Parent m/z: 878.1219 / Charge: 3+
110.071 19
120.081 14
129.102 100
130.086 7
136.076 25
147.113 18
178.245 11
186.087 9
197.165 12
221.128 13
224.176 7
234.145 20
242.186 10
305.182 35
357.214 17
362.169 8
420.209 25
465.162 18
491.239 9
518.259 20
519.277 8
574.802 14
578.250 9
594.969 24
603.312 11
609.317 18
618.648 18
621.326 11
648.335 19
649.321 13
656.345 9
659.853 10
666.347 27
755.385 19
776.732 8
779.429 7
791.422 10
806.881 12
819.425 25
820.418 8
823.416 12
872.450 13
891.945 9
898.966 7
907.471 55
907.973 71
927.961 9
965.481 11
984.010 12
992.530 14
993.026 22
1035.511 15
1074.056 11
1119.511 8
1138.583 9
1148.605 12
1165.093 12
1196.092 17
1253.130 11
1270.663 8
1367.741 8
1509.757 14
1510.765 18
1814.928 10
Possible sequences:
1) KLDEYGIPYQRPAGGHAIFVDASK (99%)
PTMs: none | Molecular formula: C120H182N32O35 | Monoisotopic mass: 2631.3445 Da | Intensity explained: 66% | Bonds covered: 14 of 23 | Precursor neutral mass: 2631.344 Da
Fragment matches: 110.071 imm. H, 120.081 imm. F, 129.102 y1-H2O+, 130.086 y1-NH3+, 136.076 imm. Y, 147.113 y1+, 186.087 internal AGG, 224.176 b2-H2O+, 234.145 y2+, 242.186 b2+, 305.182 y3+, 357.214 b3+, 362.169 internal FVD, 420.209 y4+, 465.162 internal DEYG, 491.239 internal PAGGHA, 519.277 y5+, 621.326 a5+, 648.335 y6-H2O+, 649.321 b5+, 666.347 y6+, 779.429 y7+, 819.425 b7+, 823.416 b15++, 872.450 precursor-NH3+++, 891.945 b16++, 898.966 y17-NH3++, 907.471 y17++, 907.973 y17++ 13C, 984.010 b18++, 992.530 y19++, 993.026 y19++ 13C, 1074.056 y20++, 1138.583 y21++, 1196.092 y22++

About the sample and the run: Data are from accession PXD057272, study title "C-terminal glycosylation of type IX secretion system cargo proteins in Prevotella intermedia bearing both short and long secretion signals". The origin of the sample is Prevotella intermedia ATCC 25611 = DSM 20706. Sample details: strain: ATCC 25611; medium: brain-heart infusion and tryptic soy broth with hemin, vitamin K and cysteine; time: 24 h growth. The peptides result from digestion with trypsin. Instrument | Orbitrap Fusion Lumos.